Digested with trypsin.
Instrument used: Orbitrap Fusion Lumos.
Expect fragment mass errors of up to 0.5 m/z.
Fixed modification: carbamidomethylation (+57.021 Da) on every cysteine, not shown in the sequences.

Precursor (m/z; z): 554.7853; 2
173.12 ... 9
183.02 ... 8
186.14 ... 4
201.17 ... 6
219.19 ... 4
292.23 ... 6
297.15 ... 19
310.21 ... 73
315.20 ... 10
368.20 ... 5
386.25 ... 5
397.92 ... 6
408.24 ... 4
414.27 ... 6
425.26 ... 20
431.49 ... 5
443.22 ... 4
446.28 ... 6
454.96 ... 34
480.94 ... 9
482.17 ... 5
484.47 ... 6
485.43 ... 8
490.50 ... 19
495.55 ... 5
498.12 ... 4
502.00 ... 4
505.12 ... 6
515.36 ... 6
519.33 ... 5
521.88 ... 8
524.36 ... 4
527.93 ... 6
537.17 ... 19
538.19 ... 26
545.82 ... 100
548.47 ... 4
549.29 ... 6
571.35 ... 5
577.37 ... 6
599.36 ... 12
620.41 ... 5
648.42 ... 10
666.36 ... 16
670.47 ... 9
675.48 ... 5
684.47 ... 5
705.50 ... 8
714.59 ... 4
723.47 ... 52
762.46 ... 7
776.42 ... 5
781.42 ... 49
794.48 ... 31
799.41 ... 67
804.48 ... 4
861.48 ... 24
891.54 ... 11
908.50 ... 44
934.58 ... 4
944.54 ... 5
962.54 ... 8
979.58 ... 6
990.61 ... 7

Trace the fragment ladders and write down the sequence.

In neutral form, the 2+ precursor at m/z 554.7853 has a mass of 1107.556 Da.

y ions: C-terminus first, starting mass water plus a proton (19.018):
y2 310.21: +291.19 = a gap, perhaps C(+57.02) + M, or K/Q + Y
y3 425.26: +115.05 = D
y4 538.19: +112.93 = L/I
y6 723.47: +185.28 = a gap, perhaps A + N, or G + K/Q
y7 794.48: +71.01 = A
y8 908.50: +114.02 = N
y9 979.58: +71.08 = A
Between the last y ion and the whole peptide (MH+): 128.98 = E

b series | from N-terminus | start H+ (1.007):
b2 201.17: +200.16 = a gap, perhaps A + E, or L/I + S, or T + V
b3 315.20: +114.03 = N
b4 386.25: +71.05 = A
b5 443.22: +56.97 = G
b6 571.35: +128.13 = K/Q
b7 684.47: +113.12 = L/I
b8 799.41: +114.94 = D
Mass difference, last b ion to MH+ minus H2O: 291.14 = a gap, perhaps C(+57.02) + M, or K/Q + Y

Together the steps give EANAG(K/Q)LD[291.19], with each open stretch written as its mass. L is written for L/I.

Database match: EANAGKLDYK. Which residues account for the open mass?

YK weighs 291.158, for the gap of 291.19.
Calculated mass 1107.556 Da; observed 1107.556 Da.

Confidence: near certain
Assigned peaks: 173.12: a2 | 183.02: b2-H2O | 201.17: b2 | 292.23: y2-H2O | 297.15: b3-H2O | 310.21: y2 | 315.20: b3 | 368.20: b4-H2O | 386.25: b4 | 408.24: y3-NH3 | 425.26: y3 | 443.22: b5 | 454.96: y8²⁺ | 490.50: y9²⁺ | 538.19: y4 | 545.82: precursor-H2O²⁺ | 571.35: b6 | 648.42: y5-H2O | 666.36: y5 or b7-H2O | 684.47: b7 | 705.50: y6-H2O | 723.47: y6 | 776.42: y7-H2O | 781.42: b8-H2O | 794.48: y7 | 799.41: b8 | 891.54: y8-NH3 | 908.50: y8 | 944.54: b9-H2O | 962.54: b9 or y9-NH3 | 979.58: y9